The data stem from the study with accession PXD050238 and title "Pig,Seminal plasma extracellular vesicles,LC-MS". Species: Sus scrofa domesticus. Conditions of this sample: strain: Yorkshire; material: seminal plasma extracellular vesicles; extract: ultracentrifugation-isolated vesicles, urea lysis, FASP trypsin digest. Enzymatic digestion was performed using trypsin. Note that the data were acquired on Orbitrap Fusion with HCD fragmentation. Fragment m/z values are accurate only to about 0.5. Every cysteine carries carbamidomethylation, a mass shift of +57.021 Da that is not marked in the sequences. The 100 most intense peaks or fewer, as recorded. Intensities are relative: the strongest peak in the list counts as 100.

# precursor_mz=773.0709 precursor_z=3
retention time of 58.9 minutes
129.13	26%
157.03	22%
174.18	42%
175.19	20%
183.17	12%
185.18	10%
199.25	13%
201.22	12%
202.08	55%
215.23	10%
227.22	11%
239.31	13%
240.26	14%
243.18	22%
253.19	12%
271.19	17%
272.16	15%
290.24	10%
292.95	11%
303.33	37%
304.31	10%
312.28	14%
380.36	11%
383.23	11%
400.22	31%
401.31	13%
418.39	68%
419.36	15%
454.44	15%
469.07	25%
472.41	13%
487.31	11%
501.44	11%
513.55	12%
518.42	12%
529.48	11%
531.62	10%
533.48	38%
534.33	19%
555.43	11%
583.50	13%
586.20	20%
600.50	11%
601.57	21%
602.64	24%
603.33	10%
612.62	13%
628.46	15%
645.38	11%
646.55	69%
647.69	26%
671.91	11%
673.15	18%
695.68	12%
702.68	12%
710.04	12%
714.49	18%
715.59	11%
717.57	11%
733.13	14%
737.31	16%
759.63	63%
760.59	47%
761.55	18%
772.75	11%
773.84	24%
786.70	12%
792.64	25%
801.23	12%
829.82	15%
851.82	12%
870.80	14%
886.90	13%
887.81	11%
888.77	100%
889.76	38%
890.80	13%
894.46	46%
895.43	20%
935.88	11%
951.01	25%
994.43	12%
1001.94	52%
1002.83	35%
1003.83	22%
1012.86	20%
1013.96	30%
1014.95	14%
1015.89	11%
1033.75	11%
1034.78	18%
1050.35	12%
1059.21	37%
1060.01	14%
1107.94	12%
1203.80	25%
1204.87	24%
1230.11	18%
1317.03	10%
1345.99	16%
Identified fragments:
303.33  y2
533.48  y4
646.55  y5
759.63  y6
888.77  y7
1001.94  y8
673.15  y11^2
737.31  y12^2
801.23  y13^2
894.46  y15^2
202.08  b2
531.62  b5
717.57  b7
1203.80  b11
602.64  b11^2
271.19  b3-H2O
600.50  b6-H2O
174.18  a2
418.39  y3 or b4
647.69  y5 isotope
889.76  y7 isotope
1002.83  y8 isotope
Assignment: NSSELSVQKDDILEILDDRK
Probability correct: 99%
Modifications: none
Elemental formula: C97H165N27O38
Theoretical neutral mass: 2316.1809 Da
Share of listed intensity explained: 40%
Cleavages seen: 12 of 19
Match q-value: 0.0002
Residues the ladder does not order: N1-S2, S3-L5, S6-V7, R19-K20